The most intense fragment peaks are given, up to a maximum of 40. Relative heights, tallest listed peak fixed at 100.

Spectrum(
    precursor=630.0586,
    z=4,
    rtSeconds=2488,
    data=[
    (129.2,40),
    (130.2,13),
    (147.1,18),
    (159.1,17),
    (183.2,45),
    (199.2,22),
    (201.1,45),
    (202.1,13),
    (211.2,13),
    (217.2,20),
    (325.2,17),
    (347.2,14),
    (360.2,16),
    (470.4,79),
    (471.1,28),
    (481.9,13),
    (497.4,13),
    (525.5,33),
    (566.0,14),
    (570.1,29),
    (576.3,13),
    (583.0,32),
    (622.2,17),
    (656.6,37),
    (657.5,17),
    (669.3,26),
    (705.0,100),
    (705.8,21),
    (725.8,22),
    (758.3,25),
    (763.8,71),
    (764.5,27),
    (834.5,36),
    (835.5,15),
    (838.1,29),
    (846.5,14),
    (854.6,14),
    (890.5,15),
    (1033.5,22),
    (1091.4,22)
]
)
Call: EVNGIHEESNPFDSKASESISLK - almost certain, 99%
Modifications: none
Chemical formula: C107H169N29O41
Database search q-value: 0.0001
Protein: LIM domain only 7 (Lmo7, A0AAQ4VMW3)
Position in protein: 1163-1185
Measured neutral mass: 2516.205 Da
Residues whose order the peaks leave open: E1-N10, A16-I20, S21-L22
Explained peaks:
- 129.2: y1-H2O
- 147.1: y1
- 201.1: a2
- 211.2: b2-H2O
- 325.2: b3-H2O
- 347.2: y3
- 470.4: y13(3+)
- 481.9: y9(2+)
- 525.5: y10(2+)
- 583.0: y11(2+)
- 656.6: y12(2+)
- 705.0: y13(2+)
- 725.8: b13-H2O(2+) or y20(3+)
- 763.8: y21(3+) or y7
- 834.5: y8
- 835.5: y8 13C
- 890.5: b8-H2O
- 1091.4: b10-H2O

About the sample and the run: This sample is of Mus musculus origin. Sample conditions: strain: TX1072 female embryonic stem cell line or derived clone; material: embryonic stem cell nuclear extract; extract: anti-FLAG immunoprecipitation, on-bead digest. Digest: trypsin. MS/MS on Orbitrap Fusion, fragmentation by HCD. Expect fragment mass errors of up to 0.5 m/z.